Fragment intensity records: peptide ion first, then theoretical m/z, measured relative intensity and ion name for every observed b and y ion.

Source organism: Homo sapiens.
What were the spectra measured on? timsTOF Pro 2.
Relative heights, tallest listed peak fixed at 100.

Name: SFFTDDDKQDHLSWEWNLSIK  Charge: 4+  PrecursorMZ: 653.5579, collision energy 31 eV
260.197 19 y2
347.229 22 y3
380.721 12 y6^2
382.176 41 b3
460.313 10 y4
478.703 79 b8^2
542.733 83 b9^2
574.356 73 y5
668.776 44 b11^2
706.870 23 y11^2
725.318 100 b12^2
760.435 47 y6
764.383 34 y12^2
889.478 23 y7
926.395 48 b15^2
949.973 36 y15^2
1007.487 25 y16^2
1065.000 24 y17^2
1075.557 21 y8
1115.524 26 y18^2
1162.589 53 y9
1536.660 41 b13

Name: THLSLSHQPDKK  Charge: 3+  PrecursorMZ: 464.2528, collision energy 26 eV
239.114 67 b2
275.208 33 y2
352.198 31 b3
388.706 25 b7^2
390.235 91 y3
420.222 43 y7^2
452.735 42 b8^2
487.287 81 y4
520.280 100 y9^2
558.775 50 b10^2
576.822 49 y10^2
639.346 28 b6
752.405 23 y6
904.464 26 b8
952.521 28 y8
1039.553 12 y9

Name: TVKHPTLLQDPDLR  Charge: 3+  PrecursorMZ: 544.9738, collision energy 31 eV
288.203 81 y2
389.235 58 b7^2
466.277 46 b4
500.283 100 y4
563.330 57 b5
615.310 38 y5
652.852 13 y11^2
664.378 25 b6
743.368 26 y6
777.462 79 b7
890.546 11 b8
1070.584 50 y9
1167.637 10 y10

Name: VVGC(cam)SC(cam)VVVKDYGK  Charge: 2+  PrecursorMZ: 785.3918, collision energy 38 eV
367.198 100 y3
416.196 21 b4
482.225 20 y4
503.228 26 b5
610.320 34 y5
663.259 7 b6
709.388 22 y6
762.327 7 b7
808.456 17 y7
861.396 6 b8
1067.555 15 y9
1088.559 6 b10
1154.587 13 y10
1203.586 6 b11
1366.649 6 b12
1371.640 26 y12

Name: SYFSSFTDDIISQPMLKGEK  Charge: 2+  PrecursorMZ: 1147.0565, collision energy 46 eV
461.272 100 y4
485.203 18 b4
705.396 22 y6
802.449 57 y7
930.508 33 y8
935.378 82 b8
1017.540 83 y9
1050.405 40 b9
1163.489 22 b10
1363.605 18 b12
1491.664 18 b13

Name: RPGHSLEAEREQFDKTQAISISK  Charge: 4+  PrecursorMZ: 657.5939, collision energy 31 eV
268.140 49 b5^2
324.682 35 b6^2
347.229 28 y3
373.724 54 y7^2
389.204 63 b7^2
424.248 54 y8^2
434.261 34 y4
448.242 67 b4
489.244 29 b9^2
535.274 24 b5
547.345 12 y5
618.382 93 y6
631.815 60 b11^2
648.358 26 b6
683.372 57 y12^2
695.845 63 b12^2
746.441 32 y7
769.379 41 b13^2
777.400 29 b7
826.892 26 b14^2
847.488 26 y8
890.940 52 b15^2
975.583 27 y9
977.480 32 b9
990.505 100 y17^2
1005.493 30 b17^2
1047.047 39 y18^2

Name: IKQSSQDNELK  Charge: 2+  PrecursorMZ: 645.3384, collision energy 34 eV
370.245 46 b3
503.282 58 y4
618.309 22 y5
920.432 58 y8
1048.491 100 y9
1143.564 22 b10

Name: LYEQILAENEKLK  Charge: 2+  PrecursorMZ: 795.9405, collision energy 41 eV
277.155 23 b2
388.292 28 y3
406.197 50 b3
517.334 35 y4
534.256 88 b4
631.377 22 y5
647.340 58 b5
760.420 50 y6
760.424 50 b6
831.457 100 y7
831.461 54 b7
944.541 58 y8
1057.625 52 y9
1185.684 19 y10
1314.726 39 y11

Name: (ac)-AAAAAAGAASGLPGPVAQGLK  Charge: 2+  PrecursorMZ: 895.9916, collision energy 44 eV
185.092 25 b2
256.129 40 b3
260.197 12 y2
317.218 7 y3
327.166 52 b4
398.203 100 b5
445.277 20 y4
469.241 53 b6
516.314 22 y5
526.262 82 b7
597.299 63 b8
668.336 55 b9
712.435 12 y7
755.368 19 b10
769.457 12 y8
866.509 49 y9
979.594 17 y10
1036.615 11 y11
1123.647 29 y12
1194.684 14 y13
1265.721 13 y14
1322.743 34 y15
1393.780 3 y16
1464.817 3 y17

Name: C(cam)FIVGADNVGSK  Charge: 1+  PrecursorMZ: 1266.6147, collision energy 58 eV
390.235 71 y4
421.190 70 b3
504.278 33 y5
619.305 41 y6
690.342 16 y7
747.363 87 y8
763.344 17 b7
846.432 19 y9
877.387 38 b8
976.456 17 b9
1033.477 100 b10

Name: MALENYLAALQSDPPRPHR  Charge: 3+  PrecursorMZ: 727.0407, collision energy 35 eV
316.169 17 b3
380.222 100 y6^2
409.231 18 y3
437.736 18 y7^2
445.212 13 b4
481.252 9 y8^2
545.281 7 y9^2
559.254 12 b5
565.332 4 y4
601.823 27 y10^2
637.342 24 y11^2
662.385 3 y5
672.860 31 y12^2
722.318 8 b6
729.402 16 y13^2
759.437 47 y6
810.934 18 y14^2
867.955 3 y15^2
906.439 8 b8
932.477 11 y16^2
934.472 13 b17^2
977.476 8 b9
989.019 4 y17^2
1024.537 21 y18^2
1202.639 22 y10
1218.619 5 b11

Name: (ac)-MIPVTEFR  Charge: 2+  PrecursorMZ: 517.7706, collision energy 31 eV
287.142 90 b2
322.187 59 y2
451.230 44 y3
552.278 100 y4
584.311 10 b5
651.346 97 y5
748.399 80 y6
861.483 43 y7